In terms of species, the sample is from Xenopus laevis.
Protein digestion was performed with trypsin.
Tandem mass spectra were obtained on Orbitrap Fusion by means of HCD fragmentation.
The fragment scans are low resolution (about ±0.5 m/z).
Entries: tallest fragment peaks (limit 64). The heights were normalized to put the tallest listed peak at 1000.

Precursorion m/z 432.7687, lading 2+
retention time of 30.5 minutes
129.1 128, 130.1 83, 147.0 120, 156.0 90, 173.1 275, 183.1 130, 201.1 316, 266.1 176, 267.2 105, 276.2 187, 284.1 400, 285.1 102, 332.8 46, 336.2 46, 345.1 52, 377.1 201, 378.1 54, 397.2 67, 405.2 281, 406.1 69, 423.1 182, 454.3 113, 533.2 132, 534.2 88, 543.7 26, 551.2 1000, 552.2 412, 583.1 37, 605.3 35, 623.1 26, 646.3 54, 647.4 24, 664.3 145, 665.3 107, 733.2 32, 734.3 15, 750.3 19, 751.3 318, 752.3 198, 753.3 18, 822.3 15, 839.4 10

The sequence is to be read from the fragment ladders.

Precursor neutral mass is 863.523 Da (m/z 432.7687, charge state 2+).

Beginning at water plus a proton (19.018), read the y ions from the C-terminus:
y1 147.0: +128.0 = K/Q
y2 284.1: +137.1 = H
y3 397.2: +113.1 = L/I
y4 454.3: +57.1 = G
y5 551.2: +96.9 = P
y6 664.3: +113.1 = L/I
y7 751.3: +87.0 = S
Last y ion to whole peptide (MH+): 113.2 = L/I

The matched peptide reads ISLPGLHK and has a calculated mass of 863.523 Da. The ladders do not distinguish L from I or K from Q.

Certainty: high, 99%
Fragment matches:
y1-H2O	129.1
y1	147.0
a2	173.1
b2-H2O	183.1
b2	201.1
y2-H2O	266.1
y5++	276.2
y2	284.1
y6++	332.8
y3	397.2
y4	454.3
y5-H2O	533.2
y5	551.2
y5 isotope	552.2
y6-H2O	646.3
y6-H2O isotope	647.4
y6	664.3
y7-H2O	733.2
y7	751.3
y7 isotope	752.3